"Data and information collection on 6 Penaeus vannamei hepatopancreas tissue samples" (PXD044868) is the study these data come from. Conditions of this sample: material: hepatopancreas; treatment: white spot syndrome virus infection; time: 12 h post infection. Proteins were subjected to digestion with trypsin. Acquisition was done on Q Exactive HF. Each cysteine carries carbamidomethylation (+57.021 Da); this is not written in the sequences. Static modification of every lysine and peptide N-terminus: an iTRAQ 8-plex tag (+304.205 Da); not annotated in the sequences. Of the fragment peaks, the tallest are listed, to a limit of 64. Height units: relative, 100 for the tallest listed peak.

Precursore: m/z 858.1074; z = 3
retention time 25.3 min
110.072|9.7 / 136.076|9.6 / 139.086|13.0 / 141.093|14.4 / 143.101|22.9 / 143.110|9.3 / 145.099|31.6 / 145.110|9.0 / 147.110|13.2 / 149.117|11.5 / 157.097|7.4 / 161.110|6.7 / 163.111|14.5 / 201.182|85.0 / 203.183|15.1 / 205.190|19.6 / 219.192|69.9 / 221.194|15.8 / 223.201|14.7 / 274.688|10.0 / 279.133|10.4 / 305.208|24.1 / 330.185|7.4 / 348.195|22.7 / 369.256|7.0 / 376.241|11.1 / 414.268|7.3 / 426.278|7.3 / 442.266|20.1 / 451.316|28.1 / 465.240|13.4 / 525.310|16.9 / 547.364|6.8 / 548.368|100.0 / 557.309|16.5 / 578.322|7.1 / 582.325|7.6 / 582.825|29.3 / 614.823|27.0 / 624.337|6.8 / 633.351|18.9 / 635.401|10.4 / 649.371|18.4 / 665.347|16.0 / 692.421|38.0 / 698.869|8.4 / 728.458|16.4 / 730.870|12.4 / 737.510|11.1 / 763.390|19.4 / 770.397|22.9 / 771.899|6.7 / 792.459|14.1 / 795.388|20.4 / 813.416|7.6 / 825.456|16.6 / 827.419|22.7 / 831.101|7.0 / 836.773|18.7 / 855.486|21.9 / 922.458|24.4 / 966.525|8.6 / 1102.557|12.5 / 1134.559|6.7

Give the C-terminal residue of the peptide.
Lysine (K)

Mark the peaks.
y1	451.32
y2	548.37
y2^2+	274.69
y3	635.40
y4	692.42
y5	855.49
b1	737.51
b1^2+	369.26
b2^2+	426.28
b4^2+	557.31
b5^2+	614.82
b6^2+	665.35
b7^2+	730.87
b8^2+	795.39
p-CH4SO^3+	836.77
immonium Y	136.08

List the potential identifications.
KNM[+15.9949]DDTMEQYGSPK [99%]

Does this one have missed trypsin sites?
After K1; 1 in total.

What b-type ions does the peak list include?
b1, b2, b4, b5, b6, b7 and b8.

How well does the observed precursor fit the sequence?
The theoretical value, m/z 858.1098, yields a relative error of -2.8 ppm.

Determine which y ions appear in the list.
y1, y2, y3, y4 and y5.